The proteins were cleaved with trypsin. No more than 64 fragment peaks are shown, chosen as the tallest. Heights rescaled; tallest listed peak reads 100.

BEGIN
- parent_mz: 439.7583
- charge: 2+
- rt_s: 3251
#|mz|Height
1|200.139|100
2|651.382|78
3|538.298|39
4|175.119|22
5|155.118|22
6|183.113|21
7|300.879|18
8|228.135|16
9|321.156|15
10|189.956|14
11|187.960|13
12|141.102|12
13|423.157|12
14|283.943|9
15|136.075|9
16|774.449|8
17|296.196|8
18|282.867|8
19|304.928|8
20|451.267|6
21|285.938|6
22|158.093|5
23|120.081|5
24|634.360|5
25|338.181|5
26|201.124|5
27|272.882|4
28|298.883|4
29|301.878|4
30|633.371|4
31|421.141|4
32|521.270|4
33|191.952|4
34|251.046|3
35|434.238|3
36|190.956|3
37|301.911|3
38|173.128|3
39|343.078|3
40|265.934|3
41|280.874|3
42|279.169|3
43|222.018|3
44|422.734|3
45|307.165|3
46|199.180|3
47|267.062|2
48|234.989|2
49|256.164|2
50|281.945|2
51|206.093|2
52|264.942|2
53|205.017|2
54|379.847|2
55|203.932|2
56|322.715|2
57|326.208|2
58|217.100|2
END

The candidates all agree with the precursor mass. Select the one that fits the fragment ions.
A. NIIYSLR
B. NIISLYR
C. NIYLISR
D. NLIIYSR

Option: B; peptide: NIISLYR. Totals of matched b and y ions: 4 for A, 6 for B, 3 for C and 4 for D.

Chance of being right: 95%
Matched peaks: y1 175.12, y2 338.18, y3 451.27, y4 538.30, y5 651.38, b2 228.14, y1-NH3 158.09, y2-NH3 321.16, y3-NH3 434.24, y4-NH3 521.27, y5-H2O 633.37, y5-NH3 634.36, a2 200.14, internal-IS-CO 173.13, internal-IS-H2O 183.11, internal-IS 201.12, imm Y 136.08